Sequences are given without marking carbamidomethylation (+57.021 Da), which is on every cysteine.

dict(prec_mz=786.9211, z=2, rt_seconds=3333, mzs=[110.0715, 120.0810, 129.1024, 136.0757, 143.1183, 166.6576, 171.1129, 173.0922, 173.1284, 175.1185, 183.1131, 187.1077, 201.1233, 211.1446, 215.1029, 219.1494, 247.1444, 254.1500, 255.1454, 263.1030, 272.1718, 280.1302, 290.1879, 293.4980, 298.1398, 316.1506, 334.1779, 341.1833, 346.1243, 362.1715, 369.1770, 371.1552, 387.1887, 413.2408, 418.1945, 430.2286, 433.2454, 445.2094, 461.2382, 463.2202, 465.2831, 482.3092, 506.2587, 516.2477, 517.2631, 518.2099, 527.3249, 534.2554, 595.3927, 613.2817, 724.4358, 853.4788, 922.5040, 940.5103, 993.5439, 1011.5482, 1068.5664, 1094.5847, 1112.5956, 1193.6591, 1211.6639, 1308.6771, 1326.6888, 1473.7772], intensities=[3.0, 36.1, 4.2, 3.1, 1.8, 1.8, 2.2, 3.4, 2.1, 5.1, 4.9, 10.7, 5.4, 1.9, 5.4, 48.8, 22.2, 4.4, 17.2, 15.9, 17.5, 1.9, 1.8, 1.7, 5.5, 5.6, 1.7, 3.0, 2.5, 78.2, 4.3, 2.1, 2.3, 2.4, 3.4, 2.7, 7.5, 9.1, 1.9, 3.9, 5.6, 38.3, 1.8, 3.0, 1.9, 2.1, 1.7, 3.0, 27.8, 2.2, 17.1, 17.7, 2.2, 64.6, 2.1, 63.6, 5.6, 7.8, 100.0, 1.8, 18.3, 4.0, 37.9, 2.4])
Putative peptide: VFDVTASEELPLPR
Posterior probability: 99%
Could also be: none in contention
Modifications: none
Chemical formula: C71H113N17O23
Mass error: +5.2 ppm
Intensity explained: 90%
Bond coverage: 11 of 13
Protein match: Protein amnionless (AMN, Q9BXJ7)
Position in protein: 410-423
Taxon: Homo sapiens
Precursor neutral mass: 1571.828 Da
Ion assignments: 1112.5956 y(10) | 362.1715 b(3) | 940.5103 y(8) | 1011.5482 y(9) | 219.1494 a(2) | 482.3092 y(4) | 1326.6888 y(12) | 120.0810 imm(F) | 595.3927 y(5) | 247.1444 b(2) | 1211.6639 y(11) | 853.4788 y(7) | 272.1718 y(2) | 255.1454 y(2)-NH3 | 724.4358 y(6) | 263.1030 int FD | 187.1077 int DV-CO | 1094.5847 y(10)-H2O | 433.2454 a(4) | 316.1506 int DVT | 465.2831 y(4)-NH3 | 298.1398 int DVT-H2O | 215.1029 int DV | 201.1233 int VT | 175.1185 y(1) | 183.1131 int VT-H2O | 1308.6771 y(12)-H2O | 463.2202 int FDVT | 173.0922 int TA | 346.1243 int SEE | 387.1887 int DVTA | 922.5040 y(8)-H2O | 173.1284 int VT-CO | 993.5439 y(9)-H2O | 211.1446 int LP | 461.2382 b(4) | 1193.6591 y(11)-H2O | 334.1779 a(3)

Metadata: Source organism: Homo sapiens. The sample: clinical group: histologically normal; time: adult; material: kidney; extract: basic reversed-phase peptide fractionation; method: basic reversed-phase fractionation, LTQ Orbitrap Velos; fraction: 17. Fragmentation method: HCD.